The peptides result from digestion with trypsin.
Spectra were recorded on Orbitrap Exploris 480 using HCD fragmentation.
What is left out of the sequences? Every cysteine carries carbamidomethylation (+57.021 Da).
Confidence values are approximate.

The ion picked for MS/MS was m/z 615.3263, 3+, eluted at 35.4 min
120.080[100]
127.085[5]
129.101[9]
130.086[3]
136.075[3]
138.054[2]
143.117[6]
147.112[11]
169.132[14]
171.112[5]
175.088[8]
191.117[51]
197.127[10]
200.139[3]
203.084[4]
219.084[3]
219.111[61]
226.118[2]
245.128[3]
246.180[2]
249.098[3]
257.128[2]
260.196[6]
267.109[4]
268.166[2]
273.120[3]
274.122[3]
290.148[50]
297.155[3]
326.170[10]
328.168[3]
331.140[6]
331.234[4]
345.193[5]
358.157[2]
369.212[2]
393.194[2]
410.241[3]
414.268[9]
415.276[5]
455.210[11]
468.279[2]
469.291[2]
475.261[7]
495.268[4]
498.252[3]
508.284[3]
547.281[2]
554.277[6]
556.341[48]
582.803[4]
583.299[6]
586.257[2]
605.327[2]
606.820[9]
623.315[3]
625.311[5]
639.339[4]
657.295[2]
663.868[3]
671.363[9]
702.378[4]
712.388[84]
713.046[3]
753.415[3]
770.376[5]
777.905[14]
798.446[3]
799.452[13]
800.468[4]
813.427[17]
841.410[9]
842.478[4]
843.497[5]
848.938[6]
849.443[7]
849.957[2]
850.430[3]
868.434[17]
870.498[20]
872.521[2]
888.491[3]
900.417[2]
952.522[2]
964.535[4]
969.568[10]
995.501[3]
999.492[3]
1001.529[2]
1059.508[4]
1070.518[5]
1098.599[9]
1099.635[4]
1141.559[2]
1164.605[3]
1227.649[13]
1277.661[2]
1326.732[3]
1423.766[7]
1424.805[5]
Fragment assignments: 147.112: y1, 260.196: y2, 331.234: y3, 556.341: y5, 671.363: y6, 799.452: y7, 870.498: y8, 969.568: y9, 1098.599: y10, 1227.649: y11, 1326.732: y12, 663.868: y12++, 1423.766: y13, 712.388: y13++, 777.905: y14++, 813.427: y15++, 848.938: y16++, 219.111: b2, 290.148: b3, 129.101: y1-H2O, 130.086: y1-NH3, 952.522: y9-NH3, 605.327: y11-H2O++, 191.117: a2, 143.117: int. VA-CO, 169.132: int. PV-CO, 171.112: int. VA, 175.088: int. AM-CO, 197.127: int. PV, 200.139: int. AK, 203.084: int. AM, 226.118: int. PQ, 274.122: int. AAM, 297.155: int. PQA, 326.170: int. PVE, 328.168: int. MPV, 358.157: int. VEE, 455.210: int. PVEE, 554.277: int. PVEEV, 625.311: int. PVEEVA, 120.080: immonium F, 849.443: y16++ 13C
Sequences that fit:
#1 FAAMPVEEVAKDPQALK (prob. 99%)
Mods: none
Molecular formula: C83H134N20O25S
Theoretical neutral mass: 1842.9550 Da
Mass error: +1.1 ppm
Bonds covered: 15 of 16
Observed mass: 1842.957 Da